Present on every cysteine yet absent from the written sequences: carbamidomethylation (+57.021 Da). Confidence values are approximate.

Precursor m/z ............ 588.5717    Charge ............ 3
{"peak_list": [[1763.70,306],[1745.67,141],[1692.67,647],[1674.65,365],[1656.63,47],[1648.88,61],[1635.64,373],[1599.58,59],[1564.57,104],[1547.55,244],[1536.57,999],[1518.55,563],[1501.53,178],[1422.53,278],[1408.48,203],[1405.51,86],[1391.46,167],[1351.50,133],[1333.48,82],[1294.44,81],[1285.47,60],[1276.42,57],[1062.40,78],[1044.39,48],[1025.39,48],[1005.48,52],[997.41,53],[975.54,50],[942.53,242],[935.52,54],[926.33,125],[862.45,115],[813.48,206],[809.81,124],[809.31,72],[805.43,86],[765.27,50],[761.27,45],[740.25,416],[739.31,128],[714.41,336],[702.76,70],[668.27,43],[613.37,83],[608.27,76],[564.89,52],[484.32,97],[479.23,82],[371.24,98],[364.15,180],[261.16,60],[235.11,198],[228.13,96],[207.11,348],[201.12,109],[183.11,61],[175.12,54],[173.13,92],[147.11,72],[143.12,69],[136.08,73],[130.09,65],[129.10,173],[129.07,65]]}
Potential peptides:
- AGVNASSDWVMESMNK, carrying a calcium ion in place of two protons (+37.947 Da) at an undetermined site [fairly high]
Fragment assignments: 129.07 (b2) | 129.10 (y1-H2O) | 130.09 (y1-NH3) | 147.11 (y1) | 228.13 (b3) | 261.16 (y2) | 479.23 (y4) | 564.89 (y15+++) | 608.27 (y5) | 702.76 (y12-H2O++) | 739.31 (y6) | 740.25 (b8) | 809.31 (y14-H2O++) | 809.81 (y14-NH3++) | 926.33 (b9) | 997.41 (a10) | 1025.39 (b10) | 1285.47 (b12) | 1333.48 (y11-H2O) | 1351.50 (y11) | 1405.51 (y12-NH3) | 1422.53 (y12) | 1518.55 (y13-H2O) | 1536.57 (y13) | 1599.58 (b15-H2O) | 1635.64 (y14) | 1674.65 (y15-H2O) | 1692.67 (y15) | 1763.70 (p)

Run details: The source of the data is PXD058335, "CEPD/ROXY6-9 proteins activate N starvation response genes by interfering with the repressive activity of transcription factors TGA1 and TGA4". Taxon: Arabidopsis thaliana. Conditions of this sample: strain: Col-0; material: root; treatment: biotin 150 µM, 1 h; extract: streptavidin pull-down of biotinylated proteins. The digest was prepared with trypsin. Tandem mass spectra were obtained on Q Exactive HF. The software merged each recognised isotope cluster into one peak at charge 1.